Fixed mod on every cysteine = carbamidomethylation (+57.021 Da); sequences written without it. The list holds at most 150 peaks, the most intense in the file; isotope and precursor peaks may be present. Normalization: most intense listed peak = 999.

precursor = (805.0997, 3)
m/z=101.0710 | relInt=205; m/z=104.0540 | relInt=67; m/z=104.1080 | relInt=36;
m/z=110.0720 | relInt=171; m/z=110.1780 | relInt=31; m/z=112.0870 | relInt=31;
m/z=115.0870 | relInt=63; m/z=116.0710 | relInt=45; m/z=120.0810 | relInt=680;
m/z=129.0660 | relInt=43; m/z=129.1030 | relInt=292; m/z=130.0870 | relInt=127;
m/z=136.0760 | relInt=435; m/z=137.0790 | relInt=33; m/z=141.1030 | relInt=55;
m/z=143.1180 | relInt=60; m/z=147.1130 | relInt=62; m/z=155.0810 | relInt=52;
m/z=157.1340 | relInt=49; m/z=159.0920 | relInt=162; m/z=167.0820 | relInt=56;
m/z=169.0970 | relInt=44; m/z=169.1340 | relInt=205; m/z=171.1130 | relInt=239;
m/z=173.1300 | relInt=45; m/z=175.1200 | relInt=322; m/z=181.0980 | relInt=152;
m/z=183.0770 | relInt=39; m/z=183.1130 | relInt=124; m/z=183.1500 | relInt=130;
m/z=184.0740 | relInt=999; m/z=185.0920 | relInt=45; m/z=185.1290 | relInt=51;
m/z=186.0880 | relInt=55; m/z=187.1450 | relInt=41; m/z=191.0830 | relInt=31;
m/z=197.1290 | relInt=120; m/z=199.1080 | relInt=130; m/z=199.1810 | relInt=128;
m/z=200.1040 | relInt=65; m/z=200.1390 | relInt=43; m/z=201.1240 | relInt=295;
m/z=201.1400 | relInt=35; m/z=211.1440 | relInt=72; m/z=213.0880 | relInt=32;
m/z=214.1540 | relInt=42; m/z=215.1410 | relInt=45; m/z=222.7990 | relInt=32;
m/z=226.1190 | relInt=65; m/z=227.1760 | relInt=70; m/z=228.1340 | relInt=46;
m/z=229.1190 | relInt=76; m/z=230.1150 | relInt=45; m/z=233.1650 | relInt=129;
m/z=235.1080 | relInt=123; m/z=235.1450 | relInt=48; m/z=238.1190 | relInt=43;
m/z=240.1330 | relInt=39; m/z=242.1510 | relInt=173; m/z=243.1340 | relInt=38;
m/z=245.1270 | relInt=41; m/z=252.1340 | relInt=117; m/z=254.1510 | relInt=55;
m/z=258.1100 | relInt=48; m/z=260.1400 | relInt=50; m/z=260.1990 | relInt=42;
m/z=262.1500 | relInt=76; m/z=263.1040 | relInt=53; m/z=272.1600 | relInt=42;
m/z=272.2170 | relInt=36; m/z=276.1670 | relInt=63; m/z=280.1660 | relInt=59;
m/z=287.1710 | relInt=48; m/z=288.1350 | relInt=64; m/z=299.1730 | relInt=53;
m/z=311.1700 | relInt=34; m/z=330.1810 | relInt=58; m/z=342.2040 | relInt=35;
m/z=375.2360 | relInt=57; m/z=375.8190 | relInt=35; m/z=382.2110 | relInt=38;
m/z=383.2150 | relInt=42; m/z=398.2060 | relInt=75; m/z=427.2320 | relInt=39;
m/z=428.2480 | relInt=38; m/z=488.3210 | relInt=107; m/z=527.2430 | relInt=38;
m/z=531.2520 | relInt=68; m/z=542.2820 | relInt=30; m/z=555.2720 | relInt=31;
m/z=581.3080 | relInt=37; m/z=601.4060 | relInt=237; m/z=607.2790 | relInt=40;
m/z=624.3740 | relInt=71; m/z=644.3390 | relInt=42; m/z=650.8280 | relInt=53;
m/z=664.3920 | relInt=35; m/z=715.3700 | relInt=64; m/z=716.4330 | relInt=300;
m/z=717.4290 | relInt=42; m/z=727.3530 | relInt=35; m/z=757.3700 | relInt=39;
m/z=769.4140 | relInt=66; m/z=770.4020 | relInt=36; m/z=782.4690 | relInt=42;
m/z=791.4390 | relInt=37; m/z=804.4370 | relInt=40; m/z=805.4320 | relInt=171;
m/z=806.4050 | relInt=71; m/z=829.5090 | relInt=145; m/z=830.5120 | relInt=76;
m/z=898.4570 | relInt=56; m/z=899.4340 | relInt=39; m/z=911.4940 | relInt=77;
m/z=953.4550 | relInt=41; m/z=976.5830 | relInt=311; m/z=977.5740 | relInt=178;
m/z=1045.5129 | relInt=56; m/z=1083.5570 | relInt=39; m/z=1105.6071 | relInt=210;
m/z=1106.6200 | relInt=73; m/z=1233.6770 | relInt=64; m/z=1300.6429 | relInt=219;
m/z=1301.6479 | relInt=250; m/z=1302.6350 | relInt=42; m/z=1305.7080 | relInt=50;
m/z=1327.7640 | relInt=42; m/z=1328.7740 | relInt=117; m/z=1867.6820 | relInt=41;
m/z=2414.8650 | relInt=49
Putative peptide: TWKDIAPVPTAQEFIDIILSR (90%)
Chemical formula: C112H177N27O32
Monoisotopic mass: 2412.3053 Da
Backbone bonds with an ion: 15 of 20
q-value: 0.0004
Protein: Nucleolar GTP-binding protein 1 (NCU05289, Q7S908)
Location: 2-22
Measured neutral mass: 2412.277 Da
Residues whose order the peaks leave open: T1-W2, K3-D4, P7-V8, P9-A11
Assignments:
101.0710: imm. Q
112.0870: imm. R-NH3
120.0810: imm. F
159.0920: imm. W
175.1200: y1
200.1040: b3-NH3++
245.1270: y2-NH3
260.1400: a2
262.1500: y2
288.1350: b2
342.2040: int(IDI)
375.2360: y3
398.2060: b7-NH3++
428.2480: int(KDIA)
488.3210: y4
527.2430: int(PTAQE)
531.2520: b4
601.4060: y5
644.3390: b5
715.3700: b6
716.4330: y6
829.5090: y7
830.5120: y7 isotope
898.4570: b16-NH3++
911.4940: b8
976.5830: y8
1105.6071: y9
1106.6200: y9 isotope
1233.6770: y10

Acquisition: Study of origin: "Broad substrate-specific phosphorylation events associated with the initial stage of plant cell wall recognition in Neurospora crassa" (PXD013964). Sampled organism(s): Neurospora crassa. Experimental condition: strain: FGSC 2489; genotype: wild type; medium: Vogel's salts, pre-grown on 2% sucrose; treatment: cellobiose; dose: 0.5%; time: 2 minute. The protein sample was treated with trypsin for digestion. The experiment used Q Exactive as its mass spectrometer.